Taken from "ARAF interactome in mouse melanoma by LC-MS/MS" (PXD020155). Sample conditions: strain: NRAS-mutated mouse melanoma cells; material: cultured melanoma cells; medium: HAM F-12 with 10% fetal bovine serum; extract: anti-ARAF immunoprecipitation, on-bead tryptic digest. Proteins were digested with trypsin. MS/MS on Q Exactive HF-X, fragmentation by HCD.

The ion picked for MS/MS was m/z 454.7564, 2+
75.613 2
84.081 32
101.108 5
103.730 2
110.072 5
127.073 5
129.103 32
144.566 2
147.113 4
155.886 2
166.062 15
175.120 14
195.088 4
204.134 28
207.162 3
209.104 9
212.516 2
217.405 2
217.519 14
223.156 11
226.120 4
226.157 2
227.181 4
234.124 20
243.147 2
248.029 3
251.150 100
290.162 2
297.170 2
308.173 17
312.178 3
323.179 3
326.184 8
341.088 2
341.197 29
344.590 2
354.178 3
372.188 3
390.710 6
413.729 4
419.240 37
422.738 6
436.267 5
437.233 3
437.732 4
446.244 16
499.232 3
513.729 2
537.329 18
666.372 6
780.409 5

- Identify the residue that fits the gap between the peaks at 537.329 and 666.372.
  The match is glutamate (E): gap 129.043, residue mass 129.043.

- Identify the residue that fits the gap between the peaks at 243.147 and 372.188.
  The peaks are 129.041 apart, matching glutamate (E) with residue mass 129.043.

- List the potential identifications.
  KNEPKHR
Probability correct: 98%

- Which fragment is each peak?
  84.081 -> imm(K-17) | 101.108 -> a(1) | 110.072 -> imm(H) | 175.120 -> y(1) | 226.120 -> b(2)-17 | 243.147 -> b(2) | 290.162 -> b(5)-18^2+ | 312.178 -> y(2) | 354.178 -> b(3)-18 | 372.188 -> b(3) | 390.710 -> y(6)^2+ | 446.244 -> p-17^2+ | 537.329 -> y(4) | 666.372 -> y(5) | 780.409 -> y(6)

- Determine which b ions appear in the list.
  b2 and b3.

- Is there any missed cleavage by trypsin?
  2, namely after K1 and K5.

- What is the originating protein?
  Small ribosomal subunit protein eS24 (Rps24, P62849), residues 84 to 90.